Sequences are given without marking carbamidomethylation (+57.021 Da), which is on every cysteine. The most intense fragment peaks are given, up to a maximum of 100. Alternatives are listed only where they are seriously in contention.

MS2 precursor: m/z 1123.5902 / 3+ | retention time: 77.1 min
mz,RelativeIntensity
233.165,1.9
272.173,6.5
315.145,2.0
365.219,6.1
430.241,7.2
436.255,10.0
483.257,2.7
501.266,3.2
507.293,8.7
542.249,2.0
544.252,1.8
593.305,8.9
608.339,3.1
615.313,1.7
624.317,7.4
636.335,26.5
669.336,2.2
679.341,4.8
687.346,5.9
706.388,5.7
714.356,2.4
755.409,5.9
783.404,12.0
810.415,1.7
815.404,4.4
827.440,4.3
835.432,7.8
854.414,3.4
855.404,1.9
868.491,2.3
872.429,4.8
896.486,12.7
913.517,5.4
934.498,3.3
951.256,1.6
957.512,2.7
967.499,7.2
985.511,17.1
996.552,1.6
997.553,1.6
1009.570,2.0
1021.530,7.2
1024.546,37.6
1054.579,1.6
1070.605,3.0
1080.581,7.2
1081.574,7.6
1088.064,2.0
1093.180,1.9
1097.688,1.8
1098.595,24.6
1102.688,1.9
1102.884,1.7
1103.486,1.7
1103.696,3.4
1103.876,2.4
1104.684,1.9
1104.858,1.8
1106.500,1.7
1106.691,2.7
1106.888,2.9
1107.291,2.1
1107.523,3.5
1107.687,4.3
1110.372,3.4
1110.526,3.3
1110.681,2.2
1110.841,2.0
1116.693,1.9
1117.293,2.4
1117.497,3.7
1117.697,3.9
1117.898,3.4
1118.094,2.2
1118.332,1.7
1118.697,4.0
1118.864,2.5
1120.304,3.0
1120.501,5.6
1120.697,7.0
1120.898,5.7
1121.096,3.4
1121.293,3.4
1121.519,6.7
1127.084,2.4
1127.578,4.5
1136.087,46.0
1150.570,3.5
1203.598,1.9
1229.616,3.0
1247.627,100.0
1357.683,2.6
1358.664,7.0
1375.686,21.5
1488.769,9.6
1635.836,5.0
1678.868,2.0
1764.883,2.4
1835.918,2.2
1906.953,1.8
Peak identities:
272.173 → y2 +PR
430.241 → y4 +GT
593.305 → y5 +Y
706.388 → y6 +I
835.432 → y7 +E
934.498 → y8 +V
1021.530 → y9 +S
1150.570 → y10 +E
1247.627 → y11 +P
624.317 → y11++
1375.686 → y12 +Q
1488.769 → y13 +L
1635.836 → y14 +F
1764.883 → y15 +E
1835.918 → y16 +A
1906.953 → y17 +A
1136.087 → y21++
501.266 → b5
687.346 → b6 +W
815.404 → b7 +Q
872.429 → b8 +G
985.511 → b9 +L
1098.595 → b10 +I
1229.616 → y11-H2O
615.313 → y11-H2O++
1357.683 → y12-H2O
1358.664 → y12-NH3
679.341 → y12-H2O++
1127.084 → y21-H2O++
1127.578 → y21-NH3++
483.257 → b5-H2O
669.336 → b6-H2O
854.414 → b8-H2O
855.404 → b8-NH3
967.499 → b9-H2O
1080.581 → b10-H2O
1081.574 → b10-NH3
957.512 → a9
1070.605 → a10
315.145 → internal QW
365.219 → internal IPPG
436.255 → internal PPGLA
507.293 → internal PPGLAA
542.249 → internal PESVE
544.252 → internal TQWQ
Candidate sequences: {"SAITQWQGLIPPGLAAEFLQPESVEIYGTPR": 0.99}
Mods: none | Chemical formula: C155H238N38O46 | Calculated mass: 3367.7452 Da | Mass error: +1.0 ppm | Bonds covered: 21 of 30 | Species: Synechocystis sp.

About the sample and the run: organism=Synechocystis sp. PCC 6803 substr. GT-I. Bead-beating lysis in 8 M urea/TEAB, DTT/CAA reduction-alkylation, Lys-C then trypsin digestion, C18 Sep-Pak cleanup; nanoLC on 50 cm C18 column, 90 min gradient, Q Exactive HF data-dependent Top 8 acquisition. Conditions of this sample: strain: PCC 6803 substrain GT-I; material: cells; medium: BG-11; setting: turbidostat photobioreactor, artificial day-night light regime, 7% CO2. The peptides result from digestion with trypsin. Recorded with HCD fragmentation (instrument: Q Exactive HF).